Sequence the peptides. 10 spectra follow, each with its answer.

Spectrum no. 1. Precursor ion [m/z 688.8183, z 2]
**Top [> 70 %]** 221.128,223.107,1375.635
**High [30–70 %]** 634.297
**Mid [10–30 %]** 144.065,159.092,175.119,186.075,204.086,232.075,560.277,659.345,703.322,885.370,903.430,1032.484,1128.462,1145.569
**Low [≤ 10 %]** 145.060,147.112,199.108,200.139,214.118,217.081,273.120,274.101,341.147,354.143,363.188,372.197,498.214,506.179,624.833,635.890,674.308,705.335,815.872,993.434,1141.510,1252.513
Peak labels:
147.112,y1 +K
703.322,y7
903.430,y9 +SL
1032.484,y10 +E
1145.569,y11 +L
232.075,b2 +AC(cam)
674.308,b6
Rank 1: AC(cam)LESLGC(cam)AGPNK (prob. 90%)
Calculated mass: 1375.6224 Da; Backbone bonds with an ion: 5 of 12; Source protein: 3-hydroxy-3-methylglutaryl coenzyme A reductase (hmgr-1, Q19207); Precursor neutral mass: 1375.622 Da

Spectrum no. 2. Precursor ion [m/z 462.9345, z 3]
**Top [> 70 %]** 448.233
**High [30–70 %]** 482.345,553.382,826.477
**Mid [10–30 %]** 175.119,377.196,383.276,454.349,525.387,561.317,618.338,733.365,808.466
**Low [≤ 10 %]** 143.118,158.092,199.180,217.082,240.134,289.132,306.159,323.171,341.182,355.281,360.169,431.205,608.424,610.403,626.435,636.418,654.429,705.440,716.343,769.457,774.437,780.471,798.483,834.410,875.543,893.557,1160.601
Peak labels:
834.410,y8
383.276,b3 +RIL
482.345,b4 +V
553.382,b5 +A
355.281,a3
454.349,a4
525.387,a5
Rank 1: RILVANNGLAAM(ox)K (prob. 90%)
Calculated mass: 1385.7813 Da; Backbone bonds with an ion: 3 of 12; Source protein: acetyl-CoA carboxylase (CELE_T28F3.5, Q9XUC3); Precursor neutral mass: 1385.782 Da

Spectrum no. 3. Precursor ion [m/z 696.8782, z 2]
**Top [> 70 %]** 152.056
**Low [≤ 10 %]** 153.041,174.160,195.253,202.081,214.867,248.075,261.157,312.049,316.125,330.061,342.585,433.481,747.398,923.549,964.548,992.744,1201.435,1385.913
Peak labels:
261.157,y2 +NK
964.548,y8
202.081,b2 +SN
316.125,b3 +N
Rank 1: SNNLTLYNVLNK (prob. 90%)
Calculated mass: 1391.7409 Da; Backbone bonds with an ion: 4 of 11; Source protein: DNA mismatch repair proteins mutS family domain-containing protein (msh-2, Q9TXR4); Precursor neutral mass: 1391.742 Da

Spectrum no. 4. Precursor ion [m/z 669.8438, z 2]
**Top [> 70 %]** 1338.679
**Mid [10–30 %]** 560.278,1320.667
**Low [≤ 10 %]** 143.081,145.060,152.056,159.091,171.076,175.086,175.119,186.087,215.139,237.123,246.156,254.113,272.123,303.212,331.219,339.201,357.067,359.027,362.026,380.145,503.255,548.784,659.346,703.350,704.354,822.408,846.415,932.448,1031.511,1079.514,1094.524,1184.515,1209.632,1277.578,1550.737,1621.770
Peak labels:
175.119,y1 +R
331.219,y2 +R
548.784,y9 2+
1209.632,y10 +I
703.350,y5-NH3
1079.514,y9-NH3
215.139,a2
1338.679,precursor
Rank 1: EITGFAPYERR (prob. 90%)
Calculated mass: 1337.6728 Da; Backbone bonds with an ion: 4 of 10; Source protein: Large ribosomal subunit protein eL36 (rpl-36, P49181); Precursor neutral mass: 1337.673 Da

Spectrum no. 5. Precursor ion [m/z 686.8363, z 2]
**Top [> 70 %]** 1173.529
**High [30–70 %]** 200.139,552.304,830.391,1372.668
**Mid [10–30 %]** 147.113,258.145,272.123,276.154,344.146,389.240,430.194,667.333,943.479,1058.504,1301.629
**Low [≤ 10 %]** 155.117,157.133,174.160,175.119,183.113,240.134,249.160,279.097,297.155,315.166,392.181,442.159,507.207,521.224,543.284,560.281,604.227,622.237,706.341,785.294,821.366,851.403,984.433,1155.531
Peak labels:
147.113,y1 +K
276.154,y2 +E
389.240,y3 +L
552.304,y4 +Y
667.333,y5 +D
830.391,y6 +Y
943.479,y7 +L
1058.504,y8 +D
1173.529,y9 +D
1301.629,y10 +K
200.139,b2 +AK
315.166,b3 +D
430.194,b4 +D
543.284,b5 +L
706.341,b6 +Y
821.366,b7 +D
984.433,b8 +Y
258.145,y2-H2O
1155.531,y9-H2O
183.113,b2-NH3
297.155,b3-H2O
1372.668,precursor
279.097,YD internal
344.146,DDL internal
392.181,DLY internal
442.159,YDY internal
507.207,DDLY internal
521.224,DYLE internal
Rank 1: AKDDLYDYLEK (prob. 99%)
Calculated mass: 1371.6558 Da; Backbone bonds with an ion: 10 of 10; Source protein: Nuclear anchorage protein 1 (anc-1, Q9N4M4); Precursor neutral mass: 1371.658 Da

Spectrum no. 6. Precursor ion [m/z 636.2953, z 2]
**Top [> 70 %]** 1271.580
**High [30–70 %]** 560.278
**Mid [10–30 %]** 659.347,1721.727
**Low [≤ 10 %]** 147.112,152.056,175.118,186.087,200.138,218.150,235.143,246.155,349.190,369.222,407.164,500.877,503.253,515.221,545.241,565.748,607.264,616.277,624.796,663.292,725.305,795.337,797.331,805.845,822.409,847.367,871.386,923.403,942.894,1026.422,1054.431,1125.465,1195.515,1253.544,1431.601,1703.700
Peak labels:
147.112,y1 +K
218.150,y2 +A
349.190,y3 +M
545.241,b4
795.337,b6 +SY
923.403,b7 +Q
1054.431,b8 +M
1125.465,b9 +A
200.138,y2-H2O
1271.580,precursor
Rank 1: RWSDSYQMAK (prob. 90%)
Calculated mass: 1270.5765 Da; Backbone bonds with an ion: 5 of 9; Source protein: Acyl-CoA dehydrogenase family member 11 (acds-10, O01590); Precursor neutral mass: 1270.576 Da

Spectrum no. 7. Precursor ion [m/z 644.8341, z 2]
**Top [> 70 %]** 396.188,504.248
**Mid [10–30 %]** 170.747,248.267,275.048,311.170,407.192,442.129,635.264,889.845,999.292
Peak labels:
407.192,y3 +MEK
504.248,y4 +P
396.188,b4
311.170,a3
Rank 1: (pyro)-QNLGLLYPMEK (prob. 90%)
Calculated mass: 1287.6533 Da; Backbone bonds with an ion: 3 of 10; Source protein: FACT complex subunit ssrp1-B (hmg-3, O01683); Precursor neutral mass: 1287.654 Da

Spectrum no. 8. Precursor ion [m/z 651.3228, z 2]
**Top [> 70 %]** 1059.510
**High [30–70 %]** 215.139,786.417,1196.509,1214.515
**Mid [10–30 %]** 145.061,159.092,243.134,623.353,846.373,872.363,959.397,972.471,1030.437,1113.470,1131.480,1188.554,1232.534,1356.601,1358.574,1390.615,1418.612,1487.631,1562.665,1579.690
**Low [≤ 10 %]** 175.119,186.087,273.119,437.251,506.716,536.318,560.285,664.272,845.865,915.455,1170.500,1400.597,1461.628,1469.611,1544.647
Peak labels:
175.119,y1 +R
437.251,y3 +VY
536.318,y4 +V
623.353,y5 +S
786.417,y6 +Y
915.455,y7 +E
972.471,y8 +G
1059.510,y9 +S
1188.554,y10 +E
243.134,b2 +LE
215.139,a2
Rank 1: LESGEYSVVYR (prob. 99%)
Calculated mass: 1300.6299 Da; Backbone bonds with an ion: 9 of 10; Source protein: Uncharacterized protein ZK1098.2 (ZK1098.2, P34601); Precursor neutral mass: 1300.631 Da

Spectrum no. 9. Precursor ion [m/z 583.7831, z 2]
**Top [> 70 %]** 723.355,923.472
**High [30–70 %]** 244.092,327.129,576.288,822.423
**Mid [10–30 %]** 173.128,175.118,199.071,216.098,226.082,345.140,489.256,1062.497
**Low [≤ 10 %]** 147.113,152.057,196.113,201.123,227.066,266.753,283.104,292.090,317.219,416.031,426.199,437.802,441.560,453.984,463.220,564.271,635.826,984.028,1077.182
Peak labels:
175.118,y1 +R
489.256,y4 +GWA
576.288,y5 +S
723.355,y6 +F
822.423,y7 +V
923.472,y8 +T
244.092,b2 +NE
345.140,b3 +T
226.082,b2-H2O
227.066,b2-NH3
327.129,b3-H2O
426.199,b4-H2O
216.098,a2
173.128,TV-CO internal
201.123,TV internal
Rank 1: NETVFSGWAR (prob. 99%)
Calculated mass: 1165.5516 Da; Backbone bonds with an ion: 6 of 9; Source protein: Intron-binding protein aquarius (emb-4, Q9U1Q7); Precursor neutral mass: 1165.552 Da

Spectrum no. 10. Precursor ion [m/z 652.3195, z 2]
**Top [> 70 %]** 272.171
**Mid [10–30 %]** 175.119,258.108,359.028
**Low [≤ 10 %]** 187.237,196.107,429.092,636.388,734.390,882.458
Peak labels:
175.119,y1 +R
272.171,y2 +P
734.390,y6
258.108,b3-H2O
Rank 1: STSFFFLSDPR (prob. 90%)
Calculated mass: 1302.6245 Da; Backbone bonds with an ion: 3 of 10; Source protein: Gamma tubulin complex component protein N-terminal domain-containing protein (gip-1, Q8ITY3); Precursor neutral mass: 1302.624 Da

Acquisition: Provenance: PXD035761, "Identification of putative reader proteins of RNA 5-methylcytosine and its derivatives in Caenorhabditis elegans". Taxonomy: Caenorhabditis elegans. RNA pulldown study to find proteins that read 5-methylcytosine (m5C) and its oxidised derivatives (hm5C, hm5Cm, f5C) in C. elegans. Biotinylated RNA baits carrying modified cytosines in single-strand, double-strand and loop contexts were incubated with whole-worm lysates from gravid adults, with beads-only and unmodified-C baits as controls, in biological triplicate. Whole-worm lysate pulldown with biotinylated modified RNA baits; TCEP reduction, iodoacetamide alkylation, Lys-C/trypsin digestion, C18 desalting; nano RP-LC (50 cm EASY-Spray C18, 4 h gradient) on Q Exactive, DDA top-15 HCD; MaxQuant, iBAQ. Proteolysis: trypsin. What were the spectra measured on? Q Exactive. The peak lists were processed by MaxQuant, which moves fragments of known charge to their 1+ m/z.